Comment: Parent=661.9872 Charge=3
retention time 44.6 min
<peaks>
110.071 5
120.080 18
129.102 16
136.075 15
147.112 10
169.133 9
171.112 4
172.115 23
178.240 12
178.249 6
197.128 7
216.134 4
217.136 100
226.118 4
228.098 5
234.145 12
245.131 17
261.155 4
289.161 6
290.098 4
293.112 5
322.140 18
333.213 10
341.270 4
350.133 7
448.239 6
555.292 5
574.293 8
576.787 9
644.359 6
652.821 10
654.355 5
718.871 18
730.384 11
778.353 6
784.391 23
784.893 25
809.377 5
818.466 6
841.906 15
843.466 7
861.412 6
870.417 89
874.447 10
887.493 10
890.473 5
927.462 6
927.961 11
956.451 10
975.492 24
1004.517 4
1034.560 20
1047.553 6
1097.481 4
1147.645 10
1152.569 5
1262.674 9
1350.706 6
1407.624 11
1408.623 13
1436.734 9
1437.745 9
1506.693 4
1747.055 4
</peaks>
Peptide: MIGDMSSDIFSRPVDVSK [very strong]
PTMs: none | Calculated mass: 1982.9441 Da | Mass error: -2.2 ppm | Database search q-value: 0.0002 | Protein: Phosphoserine aminotransferase (serC, A0A2D3L5L3) | Protein positions: 163-180 | Taxon: Prevotella intermedia | Measured neutral mass: 1982.940 Da
Peaks accounted for:
120.080,F immonium
129.102,y1-H2O
147.112,y1
169.133,int(PV-CO)
171.112,int(IG)
197.128,int(PV)
216.134,y2-H2O
217.136,a2
234.145,y2
245.131,b2
290.098,int(SSD)
333.213,y3
448.239,y4
644.359,y6
718.871,y13++
784.391,y14++
784.893,y14++ M+1
841.906,y15++
861.412,y16-H2O++
870.417,y16++
887.493,y8
1034.560,y9
1147.645,y10
1262.674,y11
1436.734,y13
1437.745,y13 M+1

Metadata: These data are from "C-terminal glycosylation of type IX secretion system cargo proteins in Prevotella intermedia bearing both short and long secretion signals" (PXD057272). Species of origin: Prevotella intermedia ATCC 25611 = DSM 20706. Experimental condition: strain: ATCC 25611; medium: brain-heart infusion and tryptic soy broth with hemin, vitamin K and cysteine; time: 24 h growth. The proteins underwent trypsin digestion. Spectra were recorded on Orbitrap Fusion Lumos using HCD fragmentation.